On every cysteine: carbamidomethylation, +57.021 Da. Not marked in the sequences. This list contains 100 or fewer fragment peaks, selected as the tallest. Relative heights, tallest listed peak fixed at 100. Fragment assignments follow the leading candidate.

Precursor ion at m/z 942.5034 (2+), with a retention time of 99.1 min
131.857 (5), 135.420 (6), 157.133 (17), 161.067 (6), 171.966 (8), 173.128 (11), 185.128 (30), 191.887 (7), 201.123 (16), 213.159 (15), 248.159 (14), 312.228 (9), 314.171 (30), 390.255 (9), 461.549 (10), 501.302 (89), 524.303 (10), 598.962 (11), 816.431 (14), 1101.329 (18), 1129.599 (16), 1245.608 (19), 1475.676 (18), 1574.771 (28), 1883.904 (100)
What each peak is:
501.302	y5+
314.171	b3+
185.128	b2+
157.133	a2+
201.123	int VT
1129.599	y11+
248.159	y2+
816.431	y8+
173.128	int VT-CO
First choice: AIEIAEQALESVEPGVTK
Conf.: 0.90
Elemental formula: C82H138N20O30
Theoretical neutral mass: 1882.9888 Da
Bonds covered: 6 of 17
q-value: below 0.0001
Measured neutral mass: 1882.992 Da
Order not fixed by the main ion series: A1-I2, I4-Q7, A8-E10, S11-E13, P14-V16, T17-K18

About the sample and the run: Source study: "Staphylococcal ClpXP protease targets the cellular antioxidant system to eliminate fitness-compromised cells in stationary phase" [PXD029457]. Sample species: Staphylococcus aureus. Proteins were cut into peptides with trypsin. MS used: Orbitrap Fusion Lumos.